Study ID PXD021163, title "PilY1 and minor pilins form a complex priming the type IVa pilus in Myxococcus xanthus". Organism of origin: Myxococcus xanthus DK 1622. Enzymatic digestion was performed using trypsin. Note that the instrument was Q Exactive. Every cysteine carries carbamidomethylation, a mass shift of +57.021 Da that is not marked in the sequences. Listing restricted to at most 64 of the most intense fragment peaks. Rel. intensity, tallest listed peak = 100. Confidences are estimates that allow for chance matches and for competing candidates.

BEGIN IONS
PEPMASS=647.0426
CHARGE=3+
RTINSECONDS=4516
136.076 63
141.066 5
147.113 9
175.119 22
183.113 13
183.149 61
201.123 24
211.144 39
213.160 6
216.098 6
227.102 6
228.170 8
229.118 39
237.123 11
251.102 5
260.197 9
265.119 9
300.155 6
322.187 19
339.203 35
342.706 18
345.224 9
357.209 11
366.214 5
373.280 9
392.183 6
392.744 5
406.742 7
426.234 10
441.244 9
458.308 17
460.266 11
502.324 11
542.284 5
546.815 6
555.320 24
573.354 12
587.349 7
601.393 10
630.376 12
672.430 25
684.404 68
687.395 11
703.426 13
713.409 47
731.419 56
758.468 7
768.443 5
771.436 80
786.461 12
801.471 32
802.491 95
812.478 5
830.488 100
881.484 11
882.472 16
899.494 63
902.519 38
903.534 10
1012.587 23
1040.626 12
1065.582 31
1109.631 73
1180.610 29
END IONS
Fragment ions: 175.119 -> y1 +R | 345.224 -> y3 +AV | 458.308 -> y4 +L | 587.349 -> y5 +E | 684.404 -> y6 +P | 342.706 -> y6^2 | 771.436 -> y7 +S | 899.494 -> y8 +Q | 1012.587 -> y9 +L | 1109.631 -> y10 +P | 555.320 -> y10^2 | 460.266 -> b4 | 573.354 -> b5 +L | 630.376 -> b6 +G | 731.419 -> b7 +T | 366.214 -> b7^2 | 830.488 -> b8 +V | 1040.626 -> b10 +PL | 881.484 -> y8-H2O | 882.472 -> y8-NH3 | 441.244 -> y8-H2O^2 | 713.409 -> b7-H2O | 357.209 -> b7-H2O^2 | 812.478 -> b8-H2O | 406.742 -> b8-H2O^2 | 703.426 -> a7 | 802.491 -> a8 | 183.113 -> internal-TV-H2O | 183.149 -> internal-PL-CO | 201.123 -> internal-TV | 211.144 -> internal-PL | 216.098 -> internal-QS | 227.102 -> internal-PE | 339.203 -> internal-PLQ | 426.234 -> internal-PLQS
Candidate peptides:
1. RFVGLGTVPLQSPELAVR (99%)
Chemical formula: C88H147N25O24; Monoisotopic mass: 1938.1051 Da; Bonds covered: 13 of 17; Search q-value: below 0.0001; Precursor neutral mass: 1938.106 Da; Order not fixed by the main ion series: R1-G4, A16-V17
Likely also present: IDYTEAVEILK (2+, m/z 647.35): 147.113 -> y1 | 229.118 -> b2 | 260.197 -> y2 | 373.280 -> y3 | 392.183 -> b3 | 502.324 -> y4 | 601.393 -> y5 | 672.430 -> y6 | 801.471 -> y7 | 902.519 -> y8 | 1065.582 -> y9 | 1180.610 -> y10